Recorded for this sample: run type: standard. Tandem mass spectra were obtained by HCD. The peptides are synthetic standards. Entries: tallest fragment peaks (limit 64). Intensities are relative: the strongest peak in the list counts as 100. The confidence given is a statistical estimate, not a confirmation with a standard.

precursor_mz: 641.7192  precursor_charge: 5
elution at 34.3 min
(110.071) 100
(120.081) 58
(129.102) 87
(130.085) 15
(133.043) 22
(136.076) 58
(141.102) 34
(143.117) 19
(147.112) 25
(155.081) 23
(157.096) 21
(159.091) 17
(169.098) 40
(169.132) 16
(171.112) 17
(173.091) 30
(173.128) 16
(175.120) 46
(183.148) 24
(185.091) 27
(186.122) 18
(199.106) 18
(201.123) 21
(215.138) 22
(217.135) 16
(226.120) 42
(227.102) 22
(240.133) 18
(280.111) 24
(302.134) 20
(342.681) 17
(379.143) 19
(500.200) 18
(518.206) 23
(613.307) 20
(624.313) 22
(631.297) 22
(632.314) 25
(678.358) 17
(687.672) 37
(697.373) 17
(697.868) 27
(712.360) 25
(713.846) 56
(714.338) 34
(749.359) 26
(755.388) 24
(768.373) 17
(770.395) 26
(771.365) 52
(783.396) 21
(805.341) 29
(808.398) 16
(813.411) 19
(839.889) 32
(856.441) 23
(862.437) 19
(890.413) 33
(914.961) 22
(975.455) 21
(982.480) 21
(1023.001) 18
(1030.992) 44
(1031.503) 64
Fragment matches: 175.120 is y1+; 713.846 is y13++; 771.365 is y14++; 839.889 is y15++; 890.413 is y16++; 982.480 is y18++; 1030.992 is y19++; 687.672 is y19+++; 768.373 is y21+++; 518.206 is b5+; 631.297 is b6+; 1031.503 is b10+; 500.200 is b5-H2O+; 712.360 is b7-H2O+; 813.411 is b8-H2O+; 302.134 is internal TAE; 110.071 is H immonium; 133.043 is C(cam) immonium; 136.076 is Y immonium
Interpretation: EGHGHLVTAELPALTHDGRYTC(cam)TAANSLGR
Estimated confidence: probable
Modified residues: carbamidomethylation on C22
Intensity explained: 39%
Neutral mass: 3203.560 Da
Residues whose order the peaks leave open: E1-H5, V7-A9, A13-L14, G18-G29